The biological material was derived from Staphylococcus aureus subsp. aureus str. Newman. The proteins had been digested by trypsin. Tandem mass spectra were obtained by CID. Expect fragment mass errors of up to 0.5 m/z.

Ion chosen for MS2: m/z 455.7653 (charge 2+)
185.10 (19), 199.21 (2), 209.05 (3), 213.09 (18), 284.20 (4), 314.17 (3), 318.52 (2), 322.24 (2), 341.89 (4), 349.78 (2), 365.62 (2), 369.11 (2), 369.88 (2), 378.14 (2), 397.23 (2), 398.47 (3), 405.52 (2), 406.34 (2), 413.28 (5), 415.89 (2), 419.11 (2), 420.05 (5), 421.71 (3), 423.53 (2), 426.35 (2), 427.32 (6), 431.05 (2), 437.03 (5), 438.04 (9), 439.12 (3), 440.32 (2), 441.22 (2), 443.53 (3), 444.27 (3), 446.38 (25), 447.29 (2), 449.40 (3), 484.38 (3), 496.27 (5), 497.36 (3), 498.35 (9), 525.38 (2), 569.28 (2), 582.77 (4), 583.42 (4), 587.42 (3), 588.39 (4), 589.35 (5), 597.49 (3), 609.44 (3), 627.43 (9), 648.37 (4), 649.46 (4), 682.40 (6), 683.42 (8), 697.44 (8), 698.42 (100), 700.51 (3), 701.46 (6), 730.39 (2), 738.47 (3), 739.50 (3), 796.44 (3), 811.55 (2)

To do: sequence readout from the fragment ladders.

A neutral mass of 909.516 Da follows from the precursor at m/z 455.7653 with charge 2+.

y series, C-terminal residue first, counted from water plus a proton (19.018):
y ion 185.10: +166.08 = a gap, not read here
y ion 314.17: +129.07 = E
y ion 427.32: +113.15 = L/I
y ion 498.35: +71.03 = A
y ion 627.43: +129.08 = E
y ion 698.42: +70.99 = A
y ion 811.55: +113.13 = L/I
Last y ion to MH+: 98.97 = V

The b ladder begins at 1.007 (a proton) and is read from the N-terminus:
b2 213.09: +212.08 = a gap, perhaps D + P, or L/I + V
b3 284.20: +71.11 = A
b4 413.28: +129.08 = E
b5 484.38: +71.10 = A
b6 597.49: +113.11 = L/I
Whole peptide (MH+, less water) minus the last b ion: 295.02 = a gap, not read here

Putting the steps together: VLAEALE<166.08>. This is not a full sequence. Leu and Ile weigh the same, so both are written L.

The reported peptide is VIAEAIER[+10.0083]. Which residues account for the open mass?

R[+10.0083] accounts for the 166.08 gap (calc. 166.109).
Its calculated mass is 909.516 Da, and the precursor gives 909.516.

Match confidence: almost certain, 99%
Marked peaks:
y1 185.10
b2 213.09
b3 284.20
y2 314.17
b4 413.28
y3 427.32
b5 484.38
y4 498.35
b6 597.49
y5-18 609.44
y5 627.43
y6 698.42
y7 811.55